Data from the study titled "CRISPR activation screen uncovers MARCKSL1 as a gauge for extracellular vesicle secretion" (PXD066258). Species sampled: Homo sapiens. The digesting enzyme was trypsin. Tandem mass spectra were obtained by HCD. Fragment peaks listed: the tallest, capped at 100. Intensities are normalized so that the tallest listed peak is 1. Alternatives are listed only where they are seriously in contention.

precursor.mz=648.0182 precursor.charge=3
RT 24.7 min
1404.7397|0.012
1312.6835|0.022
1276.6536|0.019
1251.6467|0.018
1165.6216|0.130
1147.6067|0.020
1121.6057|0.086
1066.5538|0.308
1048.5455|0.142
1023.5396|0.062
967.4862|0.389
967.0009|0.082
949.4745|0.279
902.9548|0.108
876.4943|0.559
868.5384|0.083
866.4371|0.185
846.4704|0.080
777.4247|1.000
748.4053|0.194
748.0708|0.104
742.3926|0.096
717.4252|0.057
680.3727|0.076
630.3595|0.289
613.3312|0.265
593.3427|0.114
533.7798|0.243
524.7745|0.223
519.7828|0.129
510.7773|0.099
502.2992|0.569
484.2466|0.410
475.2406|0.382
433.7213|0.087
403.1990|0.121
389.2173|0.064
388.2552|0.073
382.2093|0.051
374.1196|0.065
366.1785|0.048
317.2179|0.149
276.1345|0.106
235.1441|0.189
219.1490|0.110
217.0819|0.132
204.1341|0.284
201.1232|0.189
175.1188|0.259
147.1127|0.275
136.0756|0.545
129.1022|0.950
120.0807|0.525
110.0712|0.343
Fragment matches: 110.0712 -> imm. H, 120.0807 -> imm. F, 129.1022 -> y1-H2O, 147.1127 -> y1, 201.1232 -> internal TV, 204.1341 -> y2, 276.1345 -> internal FQ, 317.2179 -> y3, 366.1785 -> internal HEV, 388.2552 -> y4, 389.2173 -> y8++, 433.7213 -> b8++, 475.2406 -> b9-H2O++, 484.2466 -> b9++, 502.2992 -> y6, 524.7745 -> b10-H2O++, 533.7798 -> b10++, 593.3427 -> b5, 613.3312 -> y7-NH3, 630.3595 -> y7, 680.3727 -> b6, 777.4247 -> y8, 866.4371 -> b8, 876.4943 -> y9, 949.4745 -> b9-H2O, 967.4862 -> b9, 1048.5455 -> b10-H2O, 1066.5538 -> b10, 1147.6067 -> b11-H2O, 1165.6216 -> b11, 1312.6835 -> b12
Peptide call: VKHEVSGETVVFQGGALGK
Confidence: very strong
Mods: none; Calculated monoisotopic mass: 1941.0320 Da; Precursor mass error: +0.4 ppm; Bonds covered: 12 of 18; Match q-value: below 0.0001; Neutral mass: 1941.033 Da; Order taken from the database: V1-V5, G7-E8